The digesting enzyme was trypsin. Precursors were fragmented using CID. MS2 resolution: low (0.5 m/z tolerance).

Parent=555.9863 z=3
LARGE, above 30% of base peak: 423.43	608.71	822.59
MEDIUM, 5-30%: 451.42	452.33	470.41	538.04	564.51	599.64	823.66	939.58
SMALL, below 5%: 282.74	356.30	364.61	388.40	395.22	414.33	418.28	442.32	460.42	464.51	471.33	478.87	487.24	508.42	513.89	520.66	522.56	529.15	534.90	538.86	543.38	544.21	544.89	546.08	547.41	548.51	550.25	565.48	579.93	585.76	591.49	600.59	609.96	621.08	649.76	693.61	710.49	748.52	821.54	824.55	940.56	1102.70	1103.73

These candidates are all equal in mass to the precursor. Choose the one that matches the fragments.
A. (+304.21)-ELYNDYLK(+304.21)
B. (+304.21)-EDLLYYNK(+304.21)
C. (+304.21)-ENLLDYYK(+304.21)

Select A ((+304.21)-ELYNDYLK(+304.21)).

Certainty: confident, 99%
Ions assigned: 451.42 y1+ +K(+304.21) | 564.51 y2+ +L | 478.87 y5++ +NDY | 939.58 b5+ | 608.71 b7++ +YL | 550.25 precursor-H2O+++ | 452.33 y1+ iso1 | 565.48 y2+ iso1 | 940.56 b5+ iso1